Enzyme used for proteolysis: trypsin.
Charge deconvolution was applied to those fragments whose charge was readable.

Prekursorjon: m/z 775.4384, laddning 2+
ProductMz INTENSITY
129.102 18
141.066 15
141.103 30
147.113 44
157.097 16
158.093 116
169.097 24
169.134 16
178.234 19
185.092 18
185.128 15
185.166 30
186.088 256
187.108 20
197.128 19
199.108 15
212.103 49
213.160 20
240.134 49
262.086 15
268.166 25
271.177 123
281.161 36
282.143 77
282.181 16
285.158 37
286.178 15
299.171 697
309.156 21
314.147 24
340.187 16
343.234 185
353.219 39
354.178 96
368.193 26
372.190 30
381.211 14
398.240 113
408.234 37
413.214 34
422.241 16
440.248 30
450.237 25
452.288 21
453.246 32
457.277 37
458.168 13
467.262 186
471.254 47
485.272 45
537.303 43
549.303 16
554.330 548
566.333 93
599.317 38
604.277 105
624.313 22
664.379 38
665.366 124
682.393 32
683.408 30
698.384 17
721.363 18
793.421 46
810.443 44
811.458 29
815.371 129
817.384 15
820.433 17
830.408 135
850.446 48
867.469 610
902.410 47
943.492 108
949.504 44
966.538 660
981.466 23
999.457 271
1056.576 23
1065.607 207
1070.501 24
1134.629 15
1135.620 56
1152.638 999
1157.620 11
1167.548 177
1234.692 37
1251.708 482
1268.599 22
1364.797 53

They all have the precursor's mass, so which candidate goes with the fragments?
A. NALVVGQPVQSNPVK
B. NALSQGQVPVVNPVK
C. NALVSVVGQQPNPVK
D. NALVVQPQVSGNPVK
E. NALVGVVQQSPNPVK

Result: C, NALVSVVGQQPNPVK. Matches (b and y ions) = 11 for A, 7 for B, 17 for C, 9 for D and 10 for E.

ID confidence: 0.99
Labelled peaks: {"147.11": "y1", "343.23": "y3", "457.28": "y4", "554.33": "y5", "682.39": "y6", "810.44": "y7", "867.47": "y8", "966.54": "y9", "1065.61": "y10", "1152.64": "y11", "1251.71": "y12", "1364.80": "y13", "186.09": "b2", "299.17": "b3", "398.24": "b4", "485.27": "b5", "683.41": "b7", "129.10": "y1-H2O", "440.25": "y4-NH3", "537.30": "y5-NH3", "665.37": "y6-NH3", "793.42": "y7-NH3", "850.45": "y8-NH3", "949.50": "y9-NH3", "1134.63": "y11-H2O", "1135.62": "y11-NH3", "1234.69": "y12-NH3", "281.16": "b3-H2O", "282.14": "b3-NH3", "381.21": "b4-NH3", "467.26": "b5-H2O", "566.33": "b6-H2O", "158.09": "a2", "271.18": "a3", "157.10": "int. VG", "169.10": "int. VS-H2O", "169.13": "int. PV-CO", "185.13": "int. AL", "185.17": "int. LV-CO", "187.11": "int. VS", "197.13": "int. PV", "212.10": "int. PN", "213.16": "int. LV", "268.17": "int. VSV-H2O", "285.16": "int. VGQ", "286.18": "int. VSV", "309.16": "int. PNP", "314.15": "int. GQQ", "354.18": "int. QQP", "413.21": "int. VGQQ"}